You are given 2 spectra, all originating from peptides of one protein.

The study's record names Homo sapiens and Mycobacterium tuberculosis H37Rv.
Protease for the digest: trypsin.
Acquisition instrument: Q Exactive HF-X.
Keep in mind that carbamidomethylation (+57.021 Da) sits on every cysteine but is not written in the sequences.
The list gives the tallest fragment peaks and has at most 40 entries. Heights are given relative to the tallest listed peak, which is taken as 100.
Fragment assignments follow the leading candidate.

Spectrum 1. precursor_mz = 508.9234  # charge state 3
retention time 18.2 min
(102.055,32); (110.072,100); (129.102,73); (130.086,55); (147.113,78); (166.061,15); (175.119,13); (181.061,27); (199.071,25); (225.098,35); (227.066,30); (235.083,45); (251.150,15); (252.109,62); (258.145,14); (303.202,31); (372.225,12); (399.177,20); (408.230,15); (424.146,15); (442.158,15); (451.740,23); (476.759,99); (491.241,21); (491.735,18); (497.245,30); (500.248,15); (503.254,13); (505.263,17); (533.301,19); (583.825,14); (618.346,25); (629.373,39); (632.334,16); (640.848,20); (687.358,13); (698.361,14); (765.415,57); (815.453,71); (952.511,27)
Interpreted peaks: 147.11 y1 +K, 372.23 y3 +PQ, 629.37 y5 +TR, 815.45 y6 +W, 408.23 y6^2, 952.51 y7 +H, 476.76 y7^2, 533.30 y8^2 +I, 583.83 y9^2 +T, 640.85 y10^2 +N, 698.36 y11^2 +D, 129.10 y1-18, 130.09 y1-17, 258.15 y2-17, 632.33 y10-17^2, 227.07 b2-18, 442.16 b4-18, 102.06 a1, 251.15 internal IH, 110.07 imm. H
First choice: EDNTIHWTRPQK [99%]

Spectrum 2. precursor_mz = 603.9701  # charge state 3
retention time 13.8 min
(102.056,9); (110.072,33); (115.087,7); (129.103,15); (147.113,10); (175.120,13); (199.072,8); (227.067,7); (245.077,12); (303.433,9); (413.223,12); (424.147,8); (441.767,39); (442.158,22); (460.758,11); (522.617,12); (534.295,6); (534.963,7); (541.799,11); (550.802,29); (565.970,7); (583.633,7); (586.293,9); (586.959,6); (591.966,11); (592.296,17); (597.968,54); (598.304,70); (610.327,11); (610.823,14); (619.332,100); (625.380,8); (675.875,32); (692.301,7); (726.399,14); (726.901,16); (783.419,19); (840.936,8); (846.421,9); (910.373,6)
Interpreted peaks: 175.12 y1 +R, 625.38 y5, 441.77 y7^2 +TR, 550.80 y8^2 +W(diox), 619.33 y9^2 +H, 675.88 y10^2 +I, 726.40 y11^2 +T, 783.42 y12^2 +N, 522.62 y12^3, 840.94 y13^2 +D, 245.08 b2 +ED, 541.80 y8-18^2, 610.33 y9-18^2, 610.82 y9-17^2, 227.07 b2-18, 442.16 b4-18, 692.30 b6-18, 910.37 b7-18, 102.06 a1, 597.97 precursor-18^3, 110.07 imm. H, 598.30 precursor-18^3 13C, 726.90 y11^2 13C
First choice: EDNTIHW(diox)TRPQKPR [90%]

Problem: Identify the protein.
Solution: Alpha-2-macroglobulin (A2M, Q7SIH1, Bos taurus).